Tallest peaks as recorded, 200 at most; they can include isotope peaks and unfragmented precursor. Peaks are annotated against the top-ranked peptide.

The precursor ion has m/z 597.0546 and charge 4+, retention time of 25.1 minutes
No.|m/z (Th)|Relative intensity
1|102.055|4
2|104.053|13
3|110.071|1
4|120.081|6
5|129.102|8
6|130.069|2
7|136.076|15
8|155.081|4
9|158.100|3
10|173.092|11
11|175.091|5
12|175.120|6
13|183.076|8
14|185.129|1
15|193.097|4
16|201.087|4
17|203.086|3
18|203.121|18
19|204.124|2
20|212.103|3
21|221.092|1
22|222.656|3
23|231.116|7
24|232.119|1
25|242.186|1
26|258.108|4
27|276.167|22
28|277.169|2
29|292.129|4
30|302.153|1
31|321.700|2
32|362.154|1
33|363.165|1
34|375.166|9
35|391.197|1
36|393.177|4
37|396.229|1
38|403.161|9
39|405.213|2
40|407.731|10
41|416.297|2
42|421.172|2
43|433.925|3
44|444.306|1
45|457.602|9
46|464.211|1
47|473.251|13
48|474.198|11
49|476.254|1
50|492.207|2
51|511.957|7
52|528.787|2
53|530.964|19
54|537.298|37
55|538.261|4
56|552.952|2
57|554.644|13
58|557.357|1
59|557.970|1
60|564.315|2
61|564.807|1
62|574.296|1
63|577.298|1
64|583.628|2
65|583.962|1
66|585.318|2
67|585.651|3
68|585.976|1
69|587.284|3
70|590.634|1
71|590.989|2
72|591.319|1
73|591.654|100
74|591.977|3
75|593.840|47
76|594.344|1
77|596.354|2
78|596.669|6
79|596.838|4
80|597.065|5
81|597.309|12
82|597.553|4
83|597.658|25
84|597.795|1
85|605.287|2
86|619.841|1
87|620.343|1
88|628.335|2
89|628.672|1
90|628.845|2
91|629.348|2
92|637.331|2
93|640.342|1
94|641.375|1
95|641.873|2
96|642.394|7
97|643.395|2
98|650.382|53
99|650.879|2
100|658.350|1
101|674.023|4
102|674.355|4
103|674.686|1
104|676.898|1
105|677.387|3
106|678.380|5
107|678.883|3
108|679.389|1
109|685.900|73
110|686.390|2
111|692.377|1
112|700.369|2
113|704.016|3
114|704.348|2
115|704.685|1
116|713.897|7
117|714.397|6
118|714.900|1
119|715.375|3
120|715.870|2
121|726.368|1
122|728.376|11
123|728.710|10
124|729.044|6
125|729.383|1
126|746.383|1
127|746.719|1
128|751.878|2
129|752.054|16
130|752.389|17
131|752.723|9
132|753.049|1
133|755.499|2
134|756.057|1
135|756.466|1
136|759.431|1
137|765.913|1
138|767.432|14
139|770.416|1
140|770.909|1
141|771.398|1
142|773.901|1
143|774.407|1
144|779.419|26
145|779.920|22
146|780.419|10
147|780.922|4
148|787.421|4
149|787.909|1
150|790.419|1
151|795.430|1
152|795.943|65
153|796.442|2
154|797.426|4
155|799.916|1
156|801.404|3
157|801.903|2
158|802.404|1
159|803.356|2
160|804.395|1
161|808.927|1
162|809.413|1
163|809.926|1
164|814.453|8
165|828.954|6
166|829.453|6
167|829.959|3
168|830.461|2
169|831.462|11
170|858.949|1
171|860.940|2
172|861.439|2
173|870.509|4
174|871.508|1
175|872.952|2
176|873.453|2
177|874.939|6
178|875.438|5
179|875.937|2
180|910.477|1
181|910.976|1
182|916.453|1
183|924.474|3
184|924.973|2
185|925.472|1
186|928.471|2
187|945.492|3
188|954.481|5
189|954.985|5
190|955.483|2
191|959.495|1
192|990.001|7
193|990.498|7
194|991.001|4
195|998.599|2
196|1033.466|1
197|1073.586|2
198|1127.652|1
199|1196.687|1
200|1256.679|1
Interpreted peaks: immonium E at 102.055, immonium M at 104.053, immonium H at 110.071, immonium F at 120.081, immonium Y at 136.076, a2 at 175.091, y1 at 175.120, b2 at 203.086, y2 at 276.167, y2+i at 277.169, y3 at 391.197, y4 at 538.261, b14^3 at 583.628, b14^3+i at 583.962, y15^3 at 628.335, y15^3+i at 628.672, y5 at 637.331, y16^3 at 674.023, y16^3+i at 674.355, y16^3+2i at 674.686, b17^3 at 704.016, b17^3+i at 704.348, b17^3+2i at 704.685, y12^2 at 726.368, y17^3 at 728.376, y17^3+i at 728.710, y17^3+2i at 729.044, y17^3+3i at 729.383, b12^2 at 751.878, y18^3 at 752.054, y18^3+i at 752.389, y18^3+2i at 752.723, y13^2 at 790.419, b13^2 at 801.404, b13^2+i at 801.903, b13^2+2i at 802.404, b14^2 at 874.939, b14^2+i at 875.438, b14^2+2i at 875.937, b7-18 at 916.453, b15^2 at 924.474, b15^2+i at 924.973, b15^2+2i at 925.472
Suggested sequence: MAYHFRKPERGEVFVFDTR (90%)
Molecular formula: C109H161N31O28S | Precursor mass error: +1.9 ppm | Backbone bonds with an ion: 13 of 18 | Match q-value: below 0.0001 | Residues whose order the peaks leave open: F5-R6, P8-E12
Probably mixed in: EAGYALIKMPSGEIRR (3+), giving b2 at 201.087, b3 at 258.108, b4 at 421.172, y3 at 444.306, b5 at 492.207, y7 at 814.453, y8 at 945.492, y9 at 1073.586

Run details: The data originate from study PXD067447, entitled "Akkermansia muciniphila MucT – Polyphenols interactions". The sample analysed here came from Akkermansia muciniphila ATCC BAA-835. Sample details: strain: MucT (ATCC BAA-835); material: cells; medium: basal medium; treatment: vehicle control; time: 12 h. The proteins had been digested by trypsin. Precursors were fragmented using HCD; instrument: Orbitrap Exploris 480.